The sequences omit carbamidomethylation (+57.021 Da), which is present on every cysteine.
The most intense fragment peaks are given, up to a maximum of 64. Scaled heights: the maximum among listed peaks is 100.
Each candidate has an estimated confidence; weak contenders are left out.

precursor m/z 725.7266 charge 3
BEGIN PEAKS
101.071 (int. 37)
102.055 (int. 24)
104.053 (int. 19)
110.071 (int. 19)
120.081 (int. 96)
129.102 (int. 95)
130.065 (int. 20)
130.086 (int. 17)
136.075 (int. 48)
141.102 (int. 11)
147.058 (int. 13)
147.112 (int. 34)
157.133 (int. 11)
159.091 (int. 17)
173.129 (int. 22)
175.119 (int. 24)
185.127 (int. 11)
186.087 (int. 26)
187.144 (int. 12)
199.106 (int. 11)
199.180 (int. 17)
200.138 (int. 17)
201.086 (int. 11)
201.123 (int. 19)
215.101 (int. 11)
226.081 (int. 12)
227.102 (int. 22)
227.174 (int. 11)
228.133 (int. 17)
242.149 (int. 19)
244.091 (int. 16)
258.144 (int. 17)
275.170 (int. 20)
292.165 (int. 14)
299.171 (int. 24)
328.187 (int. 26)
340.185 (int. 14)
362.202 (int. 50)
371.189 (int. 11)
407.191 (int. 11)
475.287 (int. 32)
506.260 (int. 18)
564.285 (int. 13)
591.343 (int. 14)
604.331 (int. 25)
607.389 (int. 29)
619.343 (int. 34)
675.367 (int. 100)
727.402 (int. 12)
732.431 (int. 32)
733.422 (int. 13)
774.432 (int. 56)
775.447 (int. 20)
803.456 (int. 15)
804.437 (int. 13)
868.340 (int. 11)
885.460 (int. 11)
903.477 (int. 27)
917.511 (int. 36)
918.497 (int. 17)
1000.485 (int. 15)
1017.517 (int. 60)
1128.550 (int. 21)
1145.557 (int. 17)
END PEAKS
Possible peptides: {"YKDVIIANLQNEVAELSQK": "99%"}
PTMs: none
Monoisotopic mass: 2174.1583 Da
Share of listed intensity explained: 72%
Bonds covered: 16 of 18
Precursor neutral mass: 2174.158 Da
Peak assignments: Imm-Q 101.071; Imm-E 102.055; y_1-H2O 129.102; y_1-NH3 130.086; Imm-Y 136.075; y_1 147.112; internal-IA-CO 157.133; internal-LS-CO 173.129; internal-IA 185.127; internal-AN 186.087; internal-II-CO 199.180; internal-NL-CO 200.138; internal-AE 201.086; internal-LS 201.123; internal-DV 215.101; internal-NE-H2O 226.081; internal-II 227.174; internal-NL 228.133; internal-LQ 242.149; internal-NE 244.091; y_2-NH3 258.144; y_2 275.170; b_2 292.165; internal-IAN 299.171; internal-DVI 328.187; y_3 362.202; b_3 407.191; y_4 475.287; b_4 506.260; y_10-H2O(2+) 564.285; y_5 604.331; b_5 619.343; y_6 675.367; b_6 732.431; y_7 774.432; b_7 803.456; y_8-H2O 885.460; y_8 903.477; b_8 917.511; y_9-NH3 1000.485; y_9 1017.517; y_10-NH3 1128.550

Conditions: The sample analysed here came from Homo sapiens. Recorded for this sample: material: ejaculated spermatozoa. Digestion protease: trypsin. The experiment used HCD for fragmentation.